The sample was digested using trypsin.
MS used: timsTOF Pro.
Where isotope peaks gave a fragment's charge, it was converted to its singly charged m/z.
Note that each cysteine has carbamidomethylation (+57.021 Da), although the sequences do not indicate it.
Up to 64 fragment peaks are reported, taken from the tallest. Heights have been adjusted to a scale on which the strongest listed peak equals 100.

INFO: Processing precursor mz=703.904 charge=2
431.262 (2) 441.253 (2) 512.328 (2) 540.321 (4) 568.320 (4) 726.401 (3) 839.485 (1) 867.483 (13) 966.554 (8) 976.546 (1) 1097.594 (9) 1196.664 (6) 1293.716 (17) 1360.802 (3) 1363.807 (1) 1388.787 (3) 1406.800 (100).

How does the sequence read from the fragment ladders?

The uncharged mass of the precursor at m/z 703.904 (2+) is 1405.793 Da.

With water plus a proton (19.018) as the starting point, the y ladder from the C-terminus reads:
y? 431.262: +412.244 = an open gap
y? 568.320: +137.058 = H
y? 867.483: +299.163 = a gap that could be L/I + W
y? 966.554: +99.071 = V
y? 1097.594: +131.040 = M
y? 1196.664: +99.070 = V
y? 1293.716: +97.052 = P
The whole peptide (MH+) lies 113.08 above the last y ion, matching L/I

Stepping through the b ions from the N-terminus, beginning from a proton (1.007):
b? 441.253: +440.246 = an open gap
b? 540.321: +99.068 = V
b? 726.401: +186.080 = W
b? 839.485: +113.084 = L/I
b? 976.546: +137.061 = H
From the final b ion to the full peptide (MH+, water subtracted): 412.24 = an open gap

These singly charged ions give only part of the sequence: LPVMVWLH(412.244 Da). Each L may be isoleucine.

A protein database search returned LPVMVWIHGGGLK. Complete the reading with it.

The gap of 412.244 is GGGLK, calculated 412.243.
Total: 1405.790 Da calculated, 1405.793 Da from the precursor.

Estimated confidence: almost certain
Labelled peaks: 1406.80 precursor | 1293.72 y(12) | 867.48 y(8) | 1097.59 y(10) | 966.55 y(9) | 1196.66 y(11) | 568.32 y(6) | 540.32 b(5) | 726.40 b(6) | 441.25 b(4) | 431.26 y(5) | 512.33 a(5) | 839.49 b(7) | 976.55 b(8)